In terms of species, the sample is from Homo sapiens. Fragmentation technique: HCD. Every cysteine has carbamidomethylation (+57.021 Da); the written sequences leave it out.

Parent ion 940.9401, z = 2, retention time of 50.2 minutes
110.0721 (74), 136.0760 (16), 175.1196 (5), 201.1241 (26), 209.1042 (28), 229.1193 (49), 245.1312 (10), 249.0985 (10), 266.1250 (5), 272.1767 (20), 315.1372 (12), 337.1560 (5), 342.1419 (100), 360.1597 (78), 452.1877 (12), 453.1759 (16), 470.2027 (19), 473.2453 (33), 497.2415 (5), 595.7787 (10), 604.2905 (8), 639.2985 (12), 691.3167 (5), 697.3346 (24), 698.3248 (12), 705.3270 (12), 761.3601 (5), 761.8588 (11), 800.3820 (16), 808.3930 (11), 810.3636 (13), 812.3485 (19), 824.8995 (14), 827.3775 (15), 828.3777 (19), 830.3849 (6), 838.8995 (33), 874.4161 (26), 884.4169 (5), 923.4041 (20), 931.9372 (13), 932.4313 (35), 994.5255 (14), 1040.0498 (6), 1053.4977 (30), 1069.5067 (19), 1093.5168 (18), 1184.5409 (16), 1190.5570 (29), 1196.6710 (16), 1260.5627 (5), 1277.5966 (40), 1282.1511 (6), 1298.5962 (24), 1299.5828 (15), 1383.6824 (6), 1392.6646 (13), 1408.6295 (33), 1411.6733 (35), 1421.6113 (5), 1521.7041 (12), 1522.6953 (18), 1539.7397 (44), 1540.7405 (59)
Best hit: DLMLMSHLQDNIQHAD, 0.99
Modifications: none
Calculated monoisotopic mass: 1879.8557 Da
Mass error: +5.3 ppm
Share of listed intensity explained: 81%
Backbone bonds with an ion: 13 of 15
Neutral mass: 1879.866 Da
Fragment assignments: y3 at 342.14, b3 at 360.16, imm. H at 110.07, b13 isotope at 1540.74, b2 at 229.12, b13 at 1539.74, y11 at 1277.60, precursor-NH3++ at 932.43, b12 at 1411.67, b4 at 473.25, y12 at 1408.63, b14++ at 838.90, y9 at 1053.50, y10 at 1190.56, HA internal at 209.10, b15++ at 874.42, a2 at 201.12, b11 at 1298.60, y6 at 697.33, b7 at 828.38, b9 at 1069.51, y4 at 470.20, y7 at 812.35, b13-NH3 at 1522.70, a7 at 800.38, y4-NH3 at 453.18, b10 at 1184.54, b7-H2O at 810.36, precursor-H2O++ at 931.94, y13 at 1521.70, y4-H2O at 452.19, y11++ at 639.30, b13-NH3++ at 761.86, y10++ at 595.78, LM internal at 245.13, b5 at 604.29, b14-NH3++ at 830.38, a12 at 1383.68, y13++ at 761.36, b6 at 691.32, y11-NH3 at 1260.56, QH internal at 266.13